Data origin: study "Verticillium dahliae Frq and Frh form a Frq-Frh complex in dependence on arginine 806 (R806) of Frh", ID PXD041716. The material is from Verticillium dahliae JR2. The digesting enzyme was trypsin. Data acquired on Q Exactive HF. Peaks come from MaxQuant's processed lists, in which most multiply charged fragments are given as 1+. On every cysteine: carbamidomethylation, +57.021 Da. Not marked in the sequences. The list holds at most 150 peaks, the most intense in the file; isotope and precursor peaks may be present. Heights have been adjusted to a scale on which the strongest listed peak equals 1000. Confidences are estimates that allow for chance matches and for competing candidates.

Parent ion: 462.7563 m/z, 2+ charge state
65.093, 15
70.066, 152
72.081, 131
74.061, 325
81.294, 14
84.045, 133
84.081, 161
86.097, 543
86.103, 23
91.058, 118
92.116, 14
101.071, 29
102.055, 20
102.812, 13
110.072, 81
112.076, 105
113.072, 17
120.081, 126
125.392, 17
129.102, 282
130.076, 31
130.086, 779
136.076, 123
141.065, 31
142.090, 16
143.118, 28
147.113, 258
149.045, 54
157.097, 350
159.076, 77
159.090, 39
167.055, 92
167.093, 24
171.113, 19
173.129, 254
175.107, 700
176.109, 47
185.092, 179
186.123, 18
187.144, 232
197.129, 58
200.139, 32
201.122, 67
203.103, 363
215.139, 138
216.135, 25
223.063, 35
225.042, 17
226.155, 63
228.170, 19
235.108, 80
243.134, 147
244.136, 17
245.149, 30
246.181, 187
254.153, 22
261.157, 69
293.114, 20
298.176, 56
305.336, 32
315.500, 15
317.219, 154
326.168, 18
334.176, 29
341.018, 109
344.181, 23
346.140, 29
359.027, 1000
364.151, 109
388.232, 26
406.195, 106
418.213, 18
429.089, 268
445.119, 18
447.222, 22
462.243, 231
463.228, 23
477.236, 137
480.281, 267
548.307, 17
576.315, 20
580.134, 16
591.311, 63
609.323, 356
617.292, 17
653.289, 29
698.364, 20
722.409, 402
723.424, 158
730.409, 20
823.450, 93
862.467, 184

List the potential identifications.
TTLEYAVK [99%]

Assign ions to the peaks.
130.086 y1-NH3+, 175.107 a2+, 86.097 imm(L/I), 722.409 y6+, 203.103 b2+, 609.323 y5+, 74.061 a1+, 129.102 y1-H2O+, 480.281 y4+, 147.113 y1+, 187.144 internal-TL-CO, 246.181 y2+, 185.092 b2-H2O+, 84.081 imm(K-NH3), 317.219 y3+, 243.134 internal-LE, 215.139 internal-TL, 477.236 internal-LEYA, 84.045 imm(E-H2O), 72.081 imm(V), 136.076 imm(Y), 364.151 internal-EYA, 406.195 internal-LEY, 823.450 y7+, 235.108 internal-YA, 591.311 y5-H2O+, 197.129 internal-TL-H2O, 298.176 b3-H2O+, 176.109 a2+ isotope, 346.140 internal-EYA-H2O, 334.176 internal-YAV, 143.118 internal-AV-CO, 344.181 internal-TLE, 102.055 imm(E), 293.114 internal-EY, 228.170 y2-H2O+, 171.113 internal-AV, 244.136 internal-LE isotope

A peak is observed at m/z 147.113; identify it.
Identity of m/z 147.113: y1+ - the last residue (K), charge 1+.